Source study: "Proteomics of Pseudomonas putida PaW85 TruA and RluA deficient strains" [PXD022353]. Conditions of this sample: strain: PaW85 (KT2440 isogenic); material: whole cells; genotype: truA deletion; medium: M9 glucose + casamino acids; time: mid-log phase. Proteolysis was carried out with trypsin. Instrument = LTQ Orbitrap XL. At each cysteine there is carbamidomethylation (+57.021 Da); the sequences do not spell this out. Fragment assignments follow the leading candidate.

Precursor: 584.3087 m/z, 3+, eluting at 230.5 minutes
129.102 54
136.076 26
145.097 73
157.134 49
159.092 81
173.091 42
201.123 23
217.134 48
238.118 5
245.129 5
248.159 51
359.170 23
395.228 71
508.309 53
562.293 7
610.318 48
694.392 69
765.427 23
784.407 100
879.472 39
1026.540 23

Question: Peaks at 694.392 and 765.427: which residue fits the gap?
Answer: The peaks are 71.035 apart, matching alanine (A) with residue mass 71.037.

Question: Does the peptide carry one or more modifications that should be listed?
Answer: No modifications to list.

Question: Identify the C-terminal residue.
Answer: Lysine (K).

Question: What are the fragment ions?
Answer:
- y1-18, 129.102
- a2, 145.097
- W immonium, 159.092
- b2, 173.091
- internal-LS, 201.123
- internal-PF-28, 217.134
- internal-PF, 245.129
- y2, 248.159
- internal-PFN, 359.170
- y3, 395.228
- y4, 508.309
- y9(2+), 562.293
- b7-18, 610.318
- y5, 694.392
- y6, 765.427
- y7, 879.472
- y8, 1026.540

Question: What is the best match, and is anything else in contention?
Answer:
1) TAGPTLSPFNAWIFTK | almost certain, 99%

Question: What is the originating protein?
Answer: O-succinylhomoserine sulfhydrylase (metZ, Q88LD4), residues 248 to 263.